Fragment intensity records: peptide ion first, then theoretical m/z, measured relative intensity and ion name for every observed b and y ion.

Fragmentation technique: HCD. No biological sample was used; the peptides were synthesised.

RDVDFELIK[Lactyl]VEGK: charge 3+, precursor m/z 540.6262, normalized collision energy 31
147.1128 91 y1
167.0921 4 y3^2+
204.1343 337 y2
243.6190 7 b4^2+
316.6843 72 y5^2+
333.1768 260 y3
371.2037 90 b3
373.2263 136 y6^2+
381.6745 21 b6^2+
429.7684 50 y7^2+
432.2453 415 y4
438.2165 12 b7^2+
486.2307 639 b4
494.2897 2 y8^2+
494.7585 3 b8^2+
594.8166 26 b9^2+
632.3614 697 y5
633.2991 458 b5
644.3508 4 b10^2+
745.4454 443 y6
762.3417 999 b6
858.5295 215 y7
875.4258 386 b7
987.5721 34 y8
988.5098 150 b8
1134.6405 2 y9
1188.6259 12 b9

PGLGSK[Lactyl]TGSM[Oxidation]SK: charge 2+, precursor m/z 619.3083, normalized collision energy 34
147.1128 142 y1
155.0815 999 b2
234.1448 180 y2
268.1656 291 b3
325.1870 155 b4
357.1951 19 b7^2+
381.1802 76 y3
412.2191 62 b5
457.2184 33 y8^2+
468.2122 94 y4
485.7291 23 y9^2+
525.2337 280 y5
542.2712 45 y10^2+
570.7819 26 y11^2+
612.3351 42 b6
626.2814 450 y6
713.3828 58 b7
770.4043 28 b8
826.3975 164 y7
857.4363 37 b9
913.4295 175 y8
970.4510 672 y9
1083.5350 163 y10
1091.5038 27 b11
1140.5565 380 y11

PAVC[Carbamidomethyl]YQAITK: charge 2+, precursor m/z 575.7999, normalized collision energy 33
147.1128 266 y1
169.0972 999 b2
248.1605 413 y2
268.1656 238 b3
361.2445 109 y3
428.1962 149 b4
432.2816 264 y4
560.3402 125 y5
591.2595 57 b5
719.3181 36 b6
723.4036 287 y6
790.3552 195 b7
883.4342 492 y7
903.4393 249 b8
982.5026 435 y8
1053.5398 372 y9

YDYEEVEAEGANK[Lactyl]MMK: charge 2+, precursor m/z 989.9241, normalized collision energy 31
147.1128 346 y1
278.1533 77 y2
279.0975 741 b2
409.1938 111 y3
442.1609 279 b3
571.2035 358 b4
609.3099 218 y4
700.2460 163 b5
723.3528 306 y5
769.3473 9 y13^2+
794.3899 113 y6
799.3145 51 b6
851.4114 907 y7
928.3571 55 b7
980.4540 570 y8
999.3942 62 b8
1051.4911 631 y9
1180.5337 999 y10
1279.6021 459 y11
1408.6447 224 y12
1537.6873 148 y13

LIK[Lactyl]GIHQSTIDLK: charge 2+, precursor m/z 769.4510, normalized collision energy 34
147.1128 677 y1
227.1754 135 b2
260.1969 999 y2
375.2238 246 y3
427.2915 212 b3
471.2562 123 y8^2+
484.3130 222 b4
488.3079 70 y4
589.3555 63 y5
597.3970 77 b5
656.3670 604 y11^2+
676.3876 234 y6
712.9090 139 y12^2+
734.4559 144 b6
804.4462 158 y7
862.5145 96 b7
941.5051 500 y8
1050.5942 92 b9
1111.6106 500 y10
1163.6783 73 b10
1278.7052 537 b11
1311.7267 347 y11

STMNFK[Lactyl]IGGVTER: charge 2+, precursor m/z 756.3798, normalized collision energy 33
175.1190 166 y1
189.0870 97 b2
304.1616 32 y2
320.1275 19 b3
405.2092 116 y3
434.1704 65 b4
466.2640 9 y8^2+
504.2776 28 y4
539.7982 4 y9^2+
561.2991 132 y5
581.2388 100 b5
618.3206 999 y6
662.3399 4 y11^2+
731.4046 869 y7
781.3549 27 b6
894.4390 7 b7
931.5207 649 y8
1078.5891 386 y9
1192.6321 324 y10
1323.6726 91 y11